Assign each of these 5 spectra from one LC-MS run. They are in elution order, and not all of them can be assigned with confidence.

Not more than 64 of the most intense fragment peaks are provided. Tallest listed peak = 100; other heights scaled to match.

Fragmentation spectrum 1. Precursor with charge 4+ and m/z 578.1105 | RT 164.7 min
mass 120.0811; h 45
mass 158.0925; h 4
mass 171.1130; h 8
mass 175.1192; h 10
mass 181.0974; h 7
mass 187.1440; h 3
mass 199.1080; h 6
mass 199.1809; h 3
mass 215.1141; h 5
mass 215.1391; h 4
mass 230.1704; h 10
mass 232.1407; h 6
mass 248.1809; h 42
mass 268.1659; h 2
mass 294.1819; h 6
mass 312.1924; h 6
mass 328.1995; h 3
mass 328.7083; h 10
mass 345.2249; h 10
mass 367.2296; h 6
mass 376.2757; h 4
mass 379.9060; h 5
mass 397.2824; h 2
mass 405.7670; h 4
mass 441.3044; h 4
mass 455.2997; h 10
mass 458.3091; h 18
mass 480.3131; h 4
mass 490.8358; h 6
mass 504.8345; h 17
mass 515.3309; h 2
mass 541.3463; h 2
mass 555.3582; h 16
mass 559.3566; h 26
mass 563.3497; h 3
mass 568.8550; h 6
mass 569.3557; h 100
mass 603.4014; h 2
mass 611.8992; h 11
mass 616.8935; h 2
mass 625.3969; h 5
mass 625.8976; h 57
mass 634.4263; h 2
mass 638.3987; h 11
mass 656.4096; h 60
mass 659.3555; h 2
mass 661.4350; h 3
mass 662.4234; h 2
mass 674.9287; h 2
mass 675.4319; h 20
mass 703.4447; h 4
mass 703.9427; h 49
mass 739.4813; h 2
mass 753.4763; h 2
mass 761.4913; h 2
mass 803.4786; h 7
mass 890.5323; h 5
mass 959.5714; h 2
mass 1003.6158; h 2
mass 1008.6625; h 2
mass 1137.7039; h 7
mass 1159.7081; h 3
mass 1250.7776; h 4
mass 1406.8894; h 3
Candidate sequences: unknown

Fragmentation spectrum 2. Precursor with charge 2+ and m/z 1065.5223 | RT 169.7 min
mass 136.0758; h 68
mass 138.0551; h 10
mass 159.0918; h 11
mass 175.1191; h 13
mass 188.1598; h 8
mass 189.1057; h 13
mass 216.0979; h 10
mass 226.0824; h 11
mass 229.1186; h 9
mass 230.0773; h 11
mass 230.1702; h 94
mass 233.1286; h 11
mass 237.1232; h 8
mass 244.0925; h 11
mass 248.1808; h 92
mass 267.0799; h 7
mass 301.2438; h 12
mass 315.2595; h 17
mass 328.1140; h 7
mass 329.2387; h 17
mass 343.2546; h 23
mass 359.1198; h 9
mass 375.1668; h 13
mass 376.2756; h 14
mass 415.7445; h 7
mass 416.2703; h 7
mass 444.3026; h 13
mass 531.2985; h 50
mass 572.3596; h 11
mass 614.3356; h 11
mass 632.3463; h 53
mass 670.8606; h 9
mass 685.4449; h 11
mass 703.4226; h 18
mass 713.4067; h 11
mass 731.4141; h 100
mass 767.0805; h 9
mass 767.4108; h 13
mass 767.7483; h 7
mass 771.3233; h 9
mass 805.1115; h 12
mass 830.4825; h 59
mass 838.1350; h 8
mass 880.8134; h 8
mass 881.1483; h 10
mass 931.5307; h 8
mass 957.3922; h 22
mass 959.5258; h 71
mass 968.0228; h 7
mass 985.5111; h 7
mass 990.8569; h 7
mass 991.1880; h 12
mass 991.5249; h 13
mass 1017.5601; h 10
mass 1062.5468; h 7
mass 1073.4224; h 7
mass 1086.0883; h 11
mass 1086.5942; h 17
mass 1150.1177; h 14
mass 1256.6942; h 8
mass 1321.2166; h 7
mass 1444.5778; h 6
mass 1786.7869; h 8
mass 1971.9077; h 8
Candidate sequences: {"[TMT6plex]-ITQLLEEDGESYWC[Carbamidomethyl]R picked at isotope +2": "fair, 75%"}
What each peak is:
mass 136.0758; h 68; ann Imm-Y
mass 138.0551; h 10; ann none
mass 159.0918; h 11; ann Imm-W
mass 175.1191; h 13; ann y1
mass 188.1598; h 8; ann none
mass 189.1057; h 13; ann none
mass 216.0979; h 10; ann none
mass 226.0824; h 11; ann none
mass 229.1186; h 9; ann none
mass 230.0773; h 11; ann none
mass 230.1702; h 94; ann whole tag
mass 233.1286; h 11; ann none
mass 237.1232; h 8; ann none
mass 244.0925; h 11; ann none
mass 248.1808; h 92; ann none
mass 267.0799; h 7; ann none
mass 301.2438; h 12; ann none
mass 315.2595; h 17; ann a1
mass 328.1140; h 7; ann none
mass 329.2387; h 17; ann none
mass 343.2546; h 23; ann b1
mass 359.1198; h 9; ann none
mass 375.1668; h 13; ann none
mass 376.2756; h 14; ann none
mass 415.7445; h 7; ann none
mass 416.2703; h 7; ann none
mass 444.3026; h 13; ann b2
mass 531.2985; h 50; ann none
mass 572.3596; h 11; ann b3
mass 614.3356; h 11; ann none
mass 632.3463; h 53; ann none
mass 670.8606; h 9; ann none
mass 685.4449; h 11; ann b4
mass 703.4226; h 18; ann none
mass 713.4067; h 11; ann none
mass 731.4141; h 100; ann none
mass 767.0805; h 9; ann none
mass 767.4108; h 13; ann none
mass 767.7483; h 7; ann none
mass 771.3233; h 9; ann y5
mass 805.1115; h 12; ann none
mass 830.4825; h 59; ann none
mass 838.1350; h 8; ann none
mass 880.8134; h 8; ann none
mass 881.1483; h 10; ann none
mass 931.5307; h 8; ann none
mass 957.3922; h 22; ann y7
mass 959.5258; h 71; ann none
mass 968.0228; h 7; ann none
mass 985.5111; h 7; ann none
mass 990.8569; h 7; ann none
mass 991.1880; h 12; ann none
mass 991.5249; h 13; ann none
mass 1017.5601; h 10; ann none
mass 1062.5468; h 7; ann none
mass 1073.4224; h 7; ann none
mass 1086.0883; h 11; ann none
mass 1086.5942; h 17; ann none
mass 1150.1177; h 14; ann none
mass 1256.6942; h 8; ann none
mass 1321.2166; h 7; ann none
mass 1444.5778; h 6; ann none
mass 1786.7869; h 8; ann none
mass 1971.9077; h 8; ann none

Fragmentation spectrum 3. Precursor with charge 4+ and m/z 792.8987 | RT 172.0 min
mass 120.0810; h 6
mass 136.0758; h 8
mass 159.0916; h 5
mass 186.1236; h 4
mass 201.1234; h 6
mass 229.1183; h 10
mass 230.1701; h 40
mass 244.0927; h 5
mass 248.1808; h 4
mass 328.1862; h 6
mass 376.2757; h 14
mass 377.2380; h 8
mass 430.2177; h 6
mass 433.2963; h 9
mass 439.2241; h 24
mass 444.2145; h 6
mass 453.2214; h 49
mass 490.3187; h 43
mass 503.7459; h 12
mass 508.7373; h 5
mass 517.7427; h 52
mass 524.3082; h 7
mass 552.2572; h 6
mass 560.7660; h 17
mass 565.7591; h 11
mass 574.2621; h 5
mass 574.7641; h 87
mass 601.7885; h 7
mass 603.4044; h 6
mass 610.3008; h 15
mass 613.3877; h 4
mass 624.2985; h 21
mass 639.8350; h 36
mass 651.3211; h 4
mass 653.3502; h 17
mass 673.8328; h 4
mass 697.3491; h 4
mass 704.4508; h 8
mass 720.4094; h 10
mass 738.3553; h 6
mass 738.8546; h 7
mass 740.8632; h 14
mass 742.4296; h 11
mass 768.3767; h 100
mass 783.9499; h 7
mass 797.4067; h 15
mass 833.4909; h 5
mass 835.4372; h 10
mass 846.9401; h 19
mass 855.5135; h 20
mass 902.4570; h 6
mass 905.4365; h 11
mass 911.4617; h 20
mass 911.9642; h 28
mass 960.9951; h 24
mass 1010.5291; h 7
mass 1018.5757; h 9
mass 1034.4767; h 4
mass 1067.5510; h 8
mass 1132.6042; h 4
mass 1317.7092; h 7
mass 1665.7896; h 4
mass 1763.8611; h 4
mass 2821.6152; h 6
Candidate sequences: {"[TMT6plex]-FFEDHENVVEVLSDWTRDTENK[TMT6plex] picked at isotope +1": "firm, 99%"}
What each peak is:
mass 120.0810; h 6; ann Imm-F
mass 136.0758; h 8; ann none
mass 159.0916; h 5; ann Imm-W
mass 186.1236; h 4; ann none
mass 201.1234; h 6; ann internal LS
mass 229.1183; h 10; ann internal VE
mass 230.1701; h 40; ann whole tag
mass 244.0927; h 5; ann internal EN
mass 248.1808; h 4; ann none
mass 328.1862; h 6; ann internal VVE
mass 376.2757; h 14; ann y1
mass 377.2380; h 8; ann b1
mass 430.2177; h 6; ann none
mass 433.2963; h 9; ann none
mass 439.2241; h 24; ann none
mass 444.2145; h 6; ann b5-H2O++
mass 453.2214; h 49; ann b5++
mass 490.3187; h 43; ann y2
mass 503.7459; h 12; ann none
mass 508.7373; h 5; ann b6-H2O++
mass 517.7427; h 52; ann b6++
mass 524.3082; h 7; ann b2
mass 552.2572; h 6; ann none
mass 560.7660; h 17; ann none
mass 565.7591; h 11; ann b7-H2O++
mass 574.2621; h 5; ann none
mass 574.7641; h 87; ann b7++
mass 601.7885; h 7; ann none
mass 603.4044; h 6; ann none
mass 610.3008; h 15; ann none
mass 613.3877; h 4; ann none
mass 624.2985; h 21; ann b8++
mass 639.8350; h 36; ann y8++
mass 651.3211; h 4; ann none
mass 653.3502; h 17; ann b3
mass 673.8328; h 4; ann b9++
mass 697.3491; h 4; ann y9++
mass 704.4508; h 8; ann none
mass 720.4094; h 10; ann y4
mass 738.3553; h 6; ann b10++
mass 738.8546; h 7; ann b10++ iso1
mass 740.8632; h 14; ann y10++
mass 742.4296; h 11; ann none
mass 768.3767; h 100; ann b4
mass 783.9499; h 7; ann none
mass 797.4067; h 15; ann y11++
mass 833.4909; h 5; ann none
mass 835.4372; h 10; ann y5
mass 846.9401; h 19; ann y12++
mass 855.5135; h 20; ann none
mass 902.4570; h 6; ann y13-H2O++
mass 905.4365; h 11; ann b5
mass 911.4617; h 20; ann y13++
mass 911.9642; h 28; ann y13++ iso1
mass 960.9951; h 24; ann y14++
mass 1010.5291; h 7; ann y15++
mass 1018.5757; h 9; ann none
mass 1034.4767; h 4; ann b6
mass 1067.5510; h 8; ann y16++
mass 1132.6042; h 4; ann none
mass 1317.7092; h 7; ann none
mass 1665.7896; h 4; ann none
mass 1763.8611; h 4; ann none
mass 2821.6152; h 6; ann none

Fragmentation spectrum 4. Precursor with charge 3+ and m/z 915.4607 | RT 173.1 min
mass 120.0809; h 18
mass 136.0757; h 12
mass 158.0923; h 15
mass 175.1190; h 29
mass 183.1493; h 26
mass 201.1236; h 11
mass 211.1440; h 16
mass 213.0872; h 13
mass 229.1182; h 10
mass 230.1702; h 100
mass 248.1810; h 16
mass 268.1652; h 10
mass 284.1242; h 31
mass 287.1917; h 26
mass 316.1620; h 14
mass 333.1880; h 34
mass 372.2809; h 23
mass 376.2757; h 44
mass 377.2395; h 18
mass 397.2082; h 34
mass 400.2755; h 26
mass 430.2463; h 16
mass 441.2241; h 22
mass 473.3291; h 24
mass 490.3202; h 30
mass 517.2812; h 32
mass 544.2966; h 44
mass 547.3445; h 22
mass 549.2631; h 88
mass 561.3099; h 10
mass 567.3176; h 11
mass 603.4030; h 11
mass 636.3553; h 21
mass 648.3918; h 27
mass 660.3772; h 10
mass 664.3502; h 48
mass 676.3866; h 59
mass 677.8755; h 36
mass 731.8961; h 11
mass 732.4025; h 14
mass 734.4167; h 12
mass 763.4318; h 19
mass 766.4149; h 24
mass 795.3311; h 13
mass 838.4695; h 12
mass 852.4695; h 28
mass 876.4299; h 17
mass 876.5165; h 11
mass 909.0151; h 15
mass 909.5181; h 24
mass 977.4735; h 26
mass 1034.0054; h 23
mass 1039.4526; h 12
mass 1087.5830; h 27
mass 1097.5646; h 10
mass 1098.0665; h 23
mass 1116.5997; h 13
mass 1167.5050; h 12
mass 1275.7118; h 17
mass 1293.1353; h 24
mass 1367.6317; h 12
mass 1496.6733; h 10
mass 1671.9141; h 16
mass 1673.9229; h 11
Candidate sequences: {"[TMT6plex]-GIFEPFGRIESIQLMMDSETGR picked at isotope +2": "good, 90%"}
What each peak is:
mass 120.0809; h 18; ann Imm-F
mass 136.0757; h 12; ann none
mass 158.0923; h 15; ann y1-NH3
mass 175.1190; h 29; ann y1
mass 183.1493; h 26; ann none
mass 201.1236; h 11; ann none
mass 211.1440; h 16; ann none
mass 213.0872; h 13; ann none
mass 229.1182; h 10; ann none
mass 230.1702; h 100; ann whole tag
mass 248.1810; h 16; ann none
mass 268.1652; h 10; ann none
mass 284.1242; h 31; ann none
mass 287.1917; h 26; ann b1
mass 316.1620; h 14; ann y3-NH3
mass 333.1880; h 34; ann y3
mass 372.2809; h 23; ann a2
mass 376.2757; h 44; ann none
mass 377.2395; h 18; ann none
mass 397.2082; h 34; ann none
mass 400.2755; h 26; ann b2
mass 430.2463; h 16; ann none
mass 441.2241; h 22; ann none
mass 473.3291; h 24; ann none
mass 490.3202; h 30; ann none
mass 517.2812; h 32; ann none
mass 544.2966; h 44; ann none
mass 547.3445; h 22; ann b3
mass 549.2631; h 88; ann y5
mass 561.3099; h 10; ann none
mass 567.3176; h 11; ann b8++
mass 603.4030; h 11; ann none
mass 636.3553; h 21; ann none
mass 648.3918; h 27; ann a4
mass 660.3772; h 10; ann none
mass 664.3502; h 48; ann none
mass 676.3866; h 59; ann b4
mass 677.8755; h 36; ann none
mass 731.8961; h 11; ann b11++
mass 732.4025; h 14; ann b11++ iso1
mass 734.4167; h 12; ann none
mass 763.4318; h 19; ann none
mass 766.4149; h 24; ann none
mass 795.3311; h 13; ann y7
mass 838.4695; h 12; ann none
mass 852.4695; h 28; ann b13++
mass 876.4299; h 17; ann none
mass 876.5165; h 11; ann none
mass 909.0151; h 15; ann b14++
mass 909.5181; h 24; ann b14++ iso1
mass 977.4735; h 26; ann none
mass 1034.0054; h 23; ann y18++
mass 1039.4526; h 12; ann y9
mass 1087.5830; h 27; ann none
mass 1097.5646; h 10; ann b17++
mass 1098.0665; h 23; ann b17++ iso1
mass 1116.5997; h 13; ann b8-NH3
mass 1167.5050; h 12; ann y10
mass 1275.7118; h 17; ann none
mass 1293.1353; h 24; ann none
mass 1367.6317; h 12; ann y12
mass 1496.6733; h 10; ann y13
mass 1671.9141; h 16; ann none
mass 1673.9229; h 11; ann none

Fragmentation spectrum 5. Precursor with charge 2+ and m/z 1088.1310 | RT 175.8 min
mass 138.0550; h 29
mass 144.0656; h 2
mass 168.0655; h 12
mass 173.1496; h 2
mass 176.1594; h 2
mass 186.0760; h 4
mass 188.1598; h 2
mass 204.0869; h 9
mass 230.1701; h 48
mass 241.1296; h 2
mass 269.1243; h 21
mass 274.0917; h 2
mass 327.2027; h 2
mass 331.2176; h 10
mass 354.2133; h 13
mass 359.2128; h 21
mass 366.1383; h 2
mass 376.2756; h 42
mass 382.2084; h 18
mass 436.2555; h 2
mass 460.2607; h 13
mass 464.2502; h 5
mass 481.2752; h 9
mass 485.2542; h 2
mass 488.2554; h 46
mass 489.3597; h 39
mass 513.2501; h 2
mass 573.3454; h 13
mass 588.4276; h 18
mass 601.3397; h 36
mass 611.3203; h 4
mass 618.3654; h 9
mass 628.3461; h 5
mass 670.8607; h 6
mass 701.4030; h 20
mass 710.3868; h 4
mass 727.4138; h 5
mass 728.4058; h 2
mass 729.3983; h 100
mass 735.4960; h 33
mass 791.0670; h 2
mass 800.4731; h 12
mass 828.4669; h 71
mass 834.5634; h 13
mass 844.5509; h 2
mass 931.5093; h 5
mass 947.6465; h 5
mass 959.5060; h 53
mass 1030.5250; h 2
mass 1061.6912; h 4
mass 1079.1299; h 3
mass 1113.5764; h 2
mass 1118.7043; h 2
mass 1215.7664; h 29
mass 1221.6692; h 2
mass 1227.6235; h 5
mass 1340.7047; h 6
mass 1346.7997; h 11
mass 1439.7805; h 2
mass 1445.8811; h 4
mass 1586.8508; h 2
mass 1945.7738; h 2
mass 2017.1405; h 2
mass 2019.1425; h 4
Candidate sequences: {"[TMT6plex]-EELQVMPGNIVFVLK[TMT6plex] picked at isotope +1": "good, 90%"}
What each peak is:
mass 138.0550; h 29; ann none
mass 144.0656; h 2; ann none
mass 168.0655; h 12; ann none
mass 173.1496; h 2; ann none
mass 176.1594; h 2; ann none
mass 186.0760; h 4; ann none
mass 188.1598; h 2; ann none
mass 204.0869; h 9; ann none
mass 230.1701; h 48; ann whole tag
mass 241.1296; h 2; ann none
mass 269.1243; h 21; ann internal PGN
mass 274.0917; h 2; ann none
mass 327.2027; h 2; ann internal NIV
mass 331.2176; h 10; ann a1
mass 354.2133; h 13; ann none
mass 359.2128; h 21; ann b1
mass 366.1383; h 2; ann none
mass 376.2756; h 42; ann y1
mass 382.2084; h 18; ann internal PGNI
mass 436.2555; h 2; ann none
mass 460.2607; h 13; ann a2
mass 464.2502; h 5; ann none
mass 481.2752; h 9; ann internal PGNIV
mass 485.2542; h 2; ann none
mass 488.2554; h 46; ann b2
mass 489.3597; h 39; ann y2
mass 513.2501; h 2; ann none
mass 573.3454; h 13; ann a3
mass 588.4276; h 18; ann y3
mass 601.3397; h 36; ann b3
mass 611.3203; h 4; ann none
mass 618.3654; h 9; ann none
mass 628.3461; h 5; ann internal PGNIVF
mass 670.8607; h 6; ann none
mass 701.4030; h 20; ann a4
mass 710.3868; h 4; ann none
mass 727.4138; h 5; ann none
mass 728.4058; h 2; ann none
mass 729.3983; h 100; ann b4
mass 735.4960; h 33; ann y4
mass 791.0670; h 2; ann none
mass 800.4731; h 12; ann a5
mass 828.4669; h 71; ann b5
mass 834.5634; h 13; ann y5
mass 844.5509; h 2; ann none
mass 931.5093; h 5; ann a6
mass 947.6465; h 5; ann y6
mass 959.5060; h 53; ann b6
mass 1030.5250; h 2; ann none
mass 1061.6912; h 4; ann y7
mass 1079.1299; h 3; ann precursor-NH3++
mass 1113.5764; h 2; ann b8
mass 1118.7043; h 2; ann y8
mass 1215.7664; h 29; ann y9
mass 1221.6692; h 2; ann none
mass 1227.6235; h 5; ann b9
mass 1340.7047; h 6; ann b10
mass 1346.7997; h 11; ann y10
mass 1439.7805; h 2; ann b11
mass 1445.8811; h 4; ann y11
mass 1586.8508; h 2; ann b12
mass 1945.7738; h 2; ann none
mass 2017.1405; h 2; ann none
mass 2019.1425; h 4; ann none

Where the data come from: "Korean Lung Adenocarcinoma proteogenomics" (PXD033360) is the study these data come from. Material from Homo sapiens was analysed. Sample conditions: material: lung tissue; clinical group: never-smoker lung adenocarcinoma without EGFR or ALK alteration; extract: tryptic peptides, high-pH reversed-phase fraction, global proteome; fraction: 12. For digestion, trypsin was used. Precursors were fragmented using HCD; instrument: Q Exactive.